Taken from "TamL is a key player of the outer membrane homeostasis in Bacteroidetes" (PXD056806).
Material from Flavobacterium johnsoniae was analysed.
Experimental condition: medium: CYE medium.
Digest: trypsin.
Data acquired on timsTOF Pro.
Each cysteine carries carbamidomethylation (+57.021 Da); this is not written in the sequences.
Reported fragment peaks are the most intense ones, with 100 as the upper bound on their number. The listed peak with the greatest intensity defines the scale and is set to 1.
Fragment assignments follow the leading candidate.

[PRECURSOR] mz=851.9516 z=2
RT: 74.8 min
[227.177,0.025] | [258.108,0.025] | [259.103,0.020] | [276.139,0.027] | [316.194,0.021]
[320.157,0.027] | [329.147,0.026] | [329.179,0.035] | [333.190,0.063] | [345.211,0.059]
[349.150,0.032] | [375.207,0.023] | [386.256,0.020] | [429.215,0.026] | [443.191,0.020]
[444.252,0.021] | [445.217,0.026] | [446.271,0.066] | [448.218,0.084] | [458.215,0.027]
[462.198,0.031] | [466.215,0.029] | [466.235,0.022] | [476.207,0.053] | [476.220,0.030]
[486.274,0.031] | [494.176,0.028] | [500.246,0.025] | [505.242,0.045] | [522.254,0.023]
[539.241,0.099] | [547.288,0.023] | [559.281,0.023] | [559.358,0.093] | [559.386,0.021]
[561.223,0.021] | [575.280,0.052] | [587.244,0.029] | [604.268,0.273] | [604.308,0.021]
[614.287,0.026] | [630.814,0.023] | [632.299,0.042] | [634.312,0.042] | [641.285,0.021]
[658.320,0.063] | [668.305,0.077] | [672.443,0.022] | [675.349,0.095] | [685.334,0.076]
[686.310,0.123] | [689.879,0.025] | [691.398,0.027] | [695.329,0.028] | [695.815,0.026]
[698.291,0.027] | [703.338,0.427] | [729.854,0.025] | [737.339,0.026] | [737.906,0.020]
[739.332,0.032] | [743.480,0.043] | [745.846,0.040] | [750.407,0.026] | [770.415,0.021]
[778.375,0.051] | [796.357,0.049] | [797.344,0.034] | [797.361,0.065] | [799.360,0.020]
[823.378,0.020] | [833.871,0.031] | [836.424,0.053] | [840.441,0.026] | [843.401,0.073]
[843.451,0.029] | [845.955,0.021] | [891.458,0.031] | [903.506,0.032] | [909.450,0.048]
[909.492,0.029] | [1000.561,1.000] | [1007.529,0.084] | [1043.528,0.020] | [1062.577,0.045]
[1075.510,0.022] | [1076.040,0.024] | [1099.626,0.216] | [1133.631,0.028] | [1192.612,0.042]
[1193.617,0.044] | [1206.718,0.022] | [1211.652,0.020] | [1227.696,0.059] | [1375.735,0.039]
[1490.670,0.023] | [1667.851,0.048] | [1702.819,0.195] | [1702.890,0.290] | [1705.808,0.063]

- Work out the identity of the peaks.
  227.177 -> int. LI, 258.108 -> int. AGE, 329.147 -> b4, 333.190 -> y3, 446.271 -> y4, 448.218 -> a5, 462.198 -> int. GEFQ, 476.220 -> b5, 559.358 -> y5, 587.244 -> b6-17, 604.268 -> b6, 672.443 -> y6, 675.349 -> a7, 685.334 -> b7-18, 686.310 -> b7-17, 703.338 -> b7, 743.480 -> y7, 843.451 -> prec-17^2+, 903.506 -> y8, 1000.561 -> y9, 1099.626 -> y10, 1227.696 -> y11, 1702.890 -> prec

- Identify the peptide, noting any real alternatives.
  AAGEFQVPCALIIGTR
Probability: 99%
Other candidates: none close

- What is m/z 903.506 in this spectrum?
  The m/z 903.506 peak is y8, meaning the last 8 residues (CALIIGTR), charge 1+.

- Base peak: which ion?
  m/z: 1000.561 | Ion: y9 | Description: the last 9 residues (PCALIIGTR), charge 1+